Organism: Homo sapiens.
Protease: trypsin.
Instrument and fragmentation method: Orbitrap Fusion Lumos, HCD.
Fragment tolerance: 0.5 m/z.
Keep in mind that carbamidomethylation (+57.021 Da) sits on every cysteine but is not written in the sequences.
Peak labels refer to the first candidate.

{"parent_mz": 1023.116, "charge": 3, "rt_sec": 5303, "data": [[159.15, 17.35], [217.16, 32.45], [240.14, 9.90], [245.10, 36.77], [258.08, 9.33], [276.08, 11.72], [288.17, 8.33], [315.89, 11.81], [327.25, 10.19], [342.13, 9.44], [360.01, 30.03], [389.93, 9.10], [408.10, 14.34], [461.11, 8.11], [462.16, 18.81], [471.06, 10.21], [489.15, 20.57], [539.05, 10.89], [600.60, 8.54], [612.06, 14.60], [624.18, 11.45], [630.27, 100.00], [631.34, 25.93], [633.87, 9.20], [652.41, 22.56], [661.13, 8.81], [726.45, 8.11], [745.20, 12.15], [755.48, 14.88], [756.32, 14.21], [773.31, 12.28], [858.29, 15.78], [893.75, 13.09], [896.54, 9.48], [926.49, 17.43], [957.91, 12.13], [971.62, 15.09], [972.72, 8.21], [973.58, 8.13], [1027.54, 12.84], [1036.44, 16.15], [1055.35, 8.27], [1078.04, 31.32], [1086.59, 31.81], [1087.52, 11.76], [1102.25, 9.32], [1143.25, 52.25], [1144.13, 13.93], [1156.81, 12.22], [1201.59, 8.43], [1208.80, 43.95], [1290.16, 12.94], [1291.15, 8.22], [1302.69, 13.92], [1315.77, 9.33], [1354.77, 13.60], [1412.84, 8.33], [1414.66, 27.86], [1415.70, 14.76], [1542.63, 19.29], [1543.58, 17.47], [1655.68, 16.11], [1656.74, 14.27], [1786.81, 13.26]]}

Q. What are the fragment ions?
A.
630.27	y5
1143.25	y18^2
1208.80	y19^2
245.10	b2
217.16	a2
1086.59	y17^2
360.01	b3
631.34	y5 13C
489.15	b4
462.16	y3
159.15	immonium W
858.29	y7
971.62	y8
1354.77	y21^2
893.75	y14^2
1290.16	y20^2
745.20	y6
957.91	y15^2
315.89	y5^2
276.08	y2
624.18	a5
471.06	b4-H2O
342.13	b3-H2O
258.08	y2-H2O
600.60	y10^2
972.72	y8 13C
461.11	a4

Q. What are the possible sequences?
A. DEDEYMIQEEEWDRDLLLDPAWEK (confident)

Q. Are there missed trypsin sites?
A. 1 (after R14).

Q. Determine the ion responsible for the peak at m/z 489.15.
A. The m/z 489.15 peak is b4, meaning the first 4 residues (DEDE), charge 1+.